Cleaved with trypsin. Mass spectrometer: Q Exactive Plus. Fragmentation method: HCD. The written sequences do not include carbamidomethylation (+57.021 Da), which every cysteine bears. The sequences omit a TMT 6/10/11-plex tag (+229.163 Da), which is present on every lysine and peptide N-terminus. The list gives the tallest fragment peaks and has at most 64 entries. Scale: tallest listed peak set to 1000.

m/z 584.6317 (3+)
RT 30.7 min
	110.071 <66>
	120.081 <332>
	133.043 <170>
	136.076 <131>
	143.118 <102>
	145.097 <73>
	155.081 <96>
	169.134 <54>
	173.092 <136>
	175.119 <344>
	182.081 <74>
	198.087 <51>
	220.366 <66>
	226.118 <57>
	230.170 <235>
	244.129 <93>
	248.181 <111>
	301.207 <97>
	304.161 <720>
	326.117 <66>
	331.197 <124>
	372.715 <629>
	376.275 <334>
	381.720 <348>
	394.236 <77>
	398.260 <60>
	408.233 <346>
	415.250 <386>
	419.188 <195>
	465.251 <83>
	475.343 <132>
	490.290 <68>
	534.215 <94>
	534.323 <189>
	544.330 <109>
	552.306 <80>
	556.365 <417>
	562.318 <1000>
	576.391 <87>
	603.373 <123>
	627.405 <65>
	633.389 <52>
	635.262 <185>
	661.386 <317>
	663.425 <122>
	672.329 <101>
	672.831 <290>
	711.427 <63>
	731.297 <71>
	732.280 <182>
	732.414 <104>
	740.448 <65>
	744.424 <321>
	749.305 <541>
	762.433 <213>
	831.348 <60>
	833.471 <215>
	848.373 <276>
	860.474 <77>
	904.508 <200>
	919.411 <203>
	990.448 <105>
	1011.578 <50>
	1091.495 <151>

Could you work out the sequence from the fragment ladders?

With m/z 584.6317 and charge 3+, the precursor has a neutral mass of 1750.873 Da.

The y series is read from the C-terminus and starts from water plus a proton (19.018):
y1 175.119: +156.101 = R
y2 304.161: +129.042 = E
y3 419.188: +115.027 = D
y4 534.215: +115.027 = D
y5 635.262: +101.047 = T
y6 749.305: +114.043 = N
y7 848.373: +99.068 = V
y8 919.411: +71.038 = A
y9 990.448: +71.037 = A
y10 1091.495: +101.047 = T
From the final y ion to the full peptide (MH+): 660.39 = a stretch of undetermined residues

The b-ion series, read from the N-terminus, with a start of 1.007 (one proton):
b1 301.207: +300.200 = A with the terminal +229.16
b2 415.250: +114.043 = N
b3 562.318: +147.068 = F
b4 661.386: +99.068 = V
b5 762.433: +101.047 = T
b6 833.471: +71.038 = A
b7 904.508: +71.037 = A

Peptide matched to the spectrum: ANFVTAAVNTDDER, computed mass 1750.869 Da.

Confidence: firm
Peak labels:
  120.081 F immonium
  145.097 int TA-CO
  155.081 int TA-H2O
  173.092 int TA
  175.119 y1+
  226.118 int TAA-H2O
  230.170 whole tag
  244.129 int TAA
  301.207 b1+
  304.161 y2+
  415.250 b2+
  419.188 y3+
  534.215 y4+
  534.323 a3+
  562.318 b3+
  633.389 a4+
  635.262 y5+
  661.386 b4+
  731.297 y6-H2O+
  732.280 y6-NH3+
  744.424 b5-H2O+
  749.305 y6+
  762.433 b5+
  831.348 y7-NH3+
  833.471 b6+
  848.373 y7+
  904.508 b7+
  919.411 y8+
  990.448 y9+
  1091.495 y10+